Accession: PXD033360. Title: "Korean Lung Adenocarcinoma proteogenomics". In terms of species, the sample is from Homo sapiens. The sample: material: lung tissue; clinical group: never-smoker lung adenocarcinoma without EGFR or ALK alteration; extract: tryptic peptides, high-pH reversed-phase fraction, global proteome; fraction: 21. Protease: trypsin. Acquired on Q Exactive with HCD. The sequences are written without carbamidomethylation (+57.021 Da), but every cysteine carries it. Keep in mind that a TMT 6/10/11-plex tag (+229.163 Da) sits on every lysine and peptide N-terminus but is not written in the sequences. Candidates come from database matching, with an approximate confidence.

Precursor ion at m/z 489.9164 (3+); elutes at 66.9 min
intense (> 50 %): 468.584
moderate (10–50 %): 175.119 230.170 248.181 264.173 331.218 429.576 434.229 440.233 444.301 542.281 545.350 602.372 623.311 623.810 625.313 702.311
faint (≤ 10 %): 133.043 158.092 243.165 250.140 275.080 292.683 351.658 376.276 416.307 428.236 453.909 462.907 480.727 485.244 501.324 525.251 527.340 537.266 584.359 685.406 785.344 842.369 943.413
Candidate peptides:
#1 TITGM(ox)CNNRR, probability 0.99
Modifications: oxidation on M5; Calculated mass: 1466.7285 Da; Mass error: -0.8 ppm; Intensity explained: 56%; Bonds covered: 5 of 9; Protein: Myeloperoxidase (MPO, P05164); Residues: 175-184; Neutral mass: 1466.727 Da; Stretches of unproven order: M5-R9
Explained peaks: 133.043 (imm(C(cam))); 158.092 (y1-NH3); 175.119 (y1); 230.170 (cleaved tag); 331.218 (b1); 351.658 (y5-NH3++); 416.307 (a2); 428.236 (y3-NH3); 444.301 (b2); 468.584 (precursor-CH4SO+++); 527.340 (b3-H2O); 542.281 (y4-NH3); 545.350 (b3); 584.359 (b4-H2O); 602.372 (b4); 685.406 (b5-CH4SO); 702.311 (y5-NH3)